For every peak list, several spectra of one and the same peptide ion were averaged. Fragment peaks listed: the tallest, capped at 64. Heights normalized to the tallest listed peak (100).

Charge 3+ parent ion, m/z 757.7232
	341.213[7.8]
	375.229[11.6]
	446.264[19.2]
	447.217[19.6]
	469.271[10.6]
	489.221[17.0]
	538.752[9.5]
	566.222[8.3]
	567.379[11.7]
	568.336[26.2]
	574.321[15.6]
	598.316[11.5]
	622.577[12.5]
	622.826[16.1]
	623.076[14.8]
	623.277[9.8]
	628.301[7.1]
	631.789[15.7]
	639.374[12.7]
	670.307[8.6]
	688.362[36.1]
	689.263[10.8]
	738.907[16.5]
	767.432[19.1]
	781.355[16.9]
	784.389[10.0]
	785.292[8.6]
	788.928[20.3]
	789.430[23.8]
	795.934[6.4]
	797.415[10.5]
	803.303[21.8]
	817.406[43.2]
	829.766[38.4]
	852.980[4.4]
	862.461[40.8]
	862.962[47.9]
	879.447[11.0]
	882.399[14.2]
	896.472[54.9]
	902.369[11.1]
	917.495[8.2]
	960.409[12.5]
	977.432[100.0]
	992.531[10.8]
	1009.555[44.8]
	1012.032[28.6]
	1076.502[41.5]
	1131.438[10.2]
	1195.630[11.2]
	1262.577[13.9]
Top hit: LINQVAQEIWVC(cam)ENQAVTR
Confidence in the match: confident, 99%
Also possible: none
PTMs: carbamidomethylation on C12 | Share of listed intensity explained: 55% | Bond coverage: 14 of 18 | Residues the ladder does not order: L1-N3, V17-R19
Fragment matches:
| m/z | ion |
|---|---|
| 977.43 | y8 |
| 896.47 | b8 |
| 1009.56 | b9 |
| 817.41 | y7 |
| 1076.50 | y9 |
| 688.36 | y6 |
| 568.34 | b5 |
| 446.26 | y4 |
| 767.43 | b7 |
| 489.22 | y8^2 |
| 631.79 | y10^2 |
| 574.32 | y5 |
| 1262.58 | y10 |
| 639.37 | b6 |
| 960.41 | y8-NH3 |
| 375.23 | y3 |
| 1195.63 | b10 |
| 879.45 | b8-NH3 |
| 992.53 | b9-NH3 |
| 469.27 | b4 |
| 623.28 | y10-NH3^2 |
| 538.75 | y9^2 |
| 341.21 | b3 |

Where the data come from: Origin (species): Zea mays. MS/MS fragmentation: CID.